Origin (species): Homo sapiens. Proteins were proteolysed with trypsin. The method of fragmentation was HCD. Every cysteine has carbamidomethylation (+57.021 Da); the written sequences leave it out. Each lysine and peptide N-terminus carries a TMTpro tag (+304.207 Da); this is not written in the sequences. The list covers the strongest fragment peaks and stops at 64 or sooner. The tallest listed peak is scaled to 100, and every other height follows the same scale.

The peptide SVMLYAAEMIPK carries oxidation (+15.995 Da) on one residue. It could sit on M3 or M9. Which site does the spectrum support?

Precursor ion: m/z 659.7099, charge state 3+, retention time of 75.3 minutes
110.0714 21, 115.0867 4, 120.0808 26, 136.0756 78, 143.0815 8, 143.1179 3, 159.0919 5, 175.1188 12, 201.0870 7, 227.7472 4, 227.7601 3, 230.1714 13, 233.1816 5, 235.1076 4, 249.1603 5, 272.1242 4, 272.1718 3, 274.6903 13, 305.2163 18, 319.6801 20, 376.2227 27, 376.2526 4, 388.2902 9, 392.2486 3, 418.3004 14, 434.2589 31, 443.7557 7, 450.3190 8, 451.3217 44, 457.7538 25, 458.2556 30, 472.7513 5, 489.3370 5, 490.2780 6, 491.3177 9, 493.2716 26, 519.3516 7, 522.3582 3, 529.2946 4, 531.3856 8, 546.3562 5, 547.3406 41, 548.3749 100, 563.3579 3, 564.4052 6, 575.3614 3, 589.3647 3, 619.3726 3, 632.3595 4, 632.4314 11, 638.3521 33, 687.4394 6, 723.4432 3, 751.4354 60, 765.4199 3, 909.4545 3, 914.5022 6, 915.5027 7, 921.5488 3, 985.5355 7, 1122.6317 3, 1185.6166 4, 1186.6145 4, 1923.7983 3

The site of modification is M3; the peptide is SVM(ox)LYAAEMIPK. The fragment evidence, b3 at 638.3521, b4 at 751.4354 and b6 at 985.5355, agrees with M3 but not with M9.

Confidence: almost certain
Ions assigned: 451.3217 [y1 +K] | 548.3749 [y2 +P] | 274.6903 [y2²⁺] | 921.5488 [y5 +EMI] | 529.2946 [y11³⁺] | 392.2486 [b1 +S] | 491.3177 [b2 +V] | 638.3521 [b3 +M(ox)] | 751.4354 [b4 +L] | 914.5022 [b5 +Y] | 985.5355 [b6 +A] | 1185.6166 [b8 +AE] | 687.4394 [b4-CH4SO] | 723.4432 [a4] | 115.0867 [int. AA-CO] | 143.0815 [int. AA] | 201.0870 [int. AE] | 235.1076 [int. YA] | 272.1242 [int. AAE] | 136.0756 [immonium Y] | 305.2163 [cleaved tag] | 915.5027 [b5 M+1] | 1186.6145 [b8 M+1]